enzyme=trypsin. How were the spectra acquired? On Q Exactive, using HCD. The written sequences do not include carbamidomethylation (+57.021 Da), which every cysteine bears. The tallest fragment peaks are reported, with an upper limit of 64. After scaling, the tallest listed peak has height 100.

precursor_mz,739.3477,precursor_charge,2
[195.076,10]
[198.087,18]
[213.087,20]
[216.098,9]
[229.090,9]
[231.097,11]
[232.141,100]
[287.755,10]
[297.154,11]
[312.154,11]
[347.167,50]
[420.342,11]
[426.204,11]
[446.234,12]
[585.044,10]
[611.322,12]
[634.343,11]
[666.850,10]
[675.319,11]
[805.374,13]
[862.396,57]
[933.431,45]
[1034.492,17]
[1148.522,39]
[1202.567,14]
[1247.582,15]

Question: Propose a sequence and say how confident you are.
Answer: ETVGGTAGGSQSVN[Deamidated]GR (0.99)

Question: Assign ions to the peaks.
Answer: 198.087 = internal SQ-H2O, 213.087 = b2-H2O, 216.098 = internal SQ, 231.097 = b2, 232.141 = y2, 312.154 = b3-H2O, 347.167 = y3, 426.204 = b5-H2O, 446.234 = y4, 805.374 = y8, 862.396 = y9, 933.431 = y10, 1034.492 = y11, 1148.522 = y13, 1247.582 = y14

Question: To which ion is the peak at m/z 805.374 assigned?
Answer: Peak at m/z 805.374, assigned y8: the last 8 residues (GSQSVNGR), charge 1+.

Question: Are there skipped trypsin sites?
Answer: No site was missed.

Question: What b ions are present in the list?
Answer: b2.

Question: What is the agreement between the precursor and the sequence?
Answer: Theory gives m/z 739.3475; the error is then +0.3 ppm.